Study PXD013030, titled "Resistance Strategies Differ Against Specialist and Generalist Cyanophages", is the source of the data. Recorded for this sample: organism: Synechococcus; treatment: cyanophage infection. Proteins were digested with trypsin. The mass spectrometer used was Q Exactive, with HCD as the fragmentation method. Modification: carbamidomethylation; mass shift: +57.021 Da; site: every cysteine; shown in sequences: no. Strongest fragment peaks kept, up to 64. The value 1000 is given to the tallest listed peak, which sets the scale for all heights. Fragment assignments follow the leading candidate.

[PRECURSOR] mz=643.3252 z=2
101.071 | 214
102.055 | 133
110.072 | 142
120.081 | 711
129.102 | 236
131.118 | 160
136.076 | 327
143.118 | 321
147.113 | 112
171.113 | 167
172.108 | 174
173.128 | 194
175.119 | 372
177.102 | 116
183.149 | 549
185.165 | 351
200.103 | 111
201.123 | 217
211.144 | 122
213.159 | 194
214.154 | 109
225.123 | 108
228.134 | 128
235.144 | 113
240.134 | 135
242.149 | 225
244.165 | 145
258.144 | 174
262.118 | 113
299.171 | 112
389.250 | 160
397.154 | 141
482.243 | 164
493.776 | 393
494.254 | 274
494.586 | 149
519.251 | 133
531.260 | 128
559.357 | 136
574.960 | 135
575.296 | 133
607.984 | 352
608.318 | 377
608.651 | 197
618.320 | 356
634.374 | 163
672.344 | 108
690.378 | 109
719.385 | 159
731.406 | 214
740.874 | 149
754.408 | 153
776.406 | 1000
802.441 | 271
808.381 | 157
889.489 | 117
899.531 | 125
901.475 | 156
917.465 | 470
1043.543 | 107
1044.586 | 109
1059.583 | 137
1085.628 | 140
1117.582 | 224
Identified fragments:
* 101.07 = immonium Q
* 175.12 = y1
* 389.25 = y3
* 397.15 = b4
* 493.78 = y9²⁺
* 559.36 = y5
* 719.39 = y6
* 776.41 = y7
* 889.49 = y8
* 1117.58 = y10
Leading candidate: [-17.0265]-QGMPIGCAVTLR (confidence 0.99)
Matched intensity: 21% | Backbone bonds with an ion: 8 of 11 | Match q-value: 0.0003 | Measured neutral mass: 1284.636 Da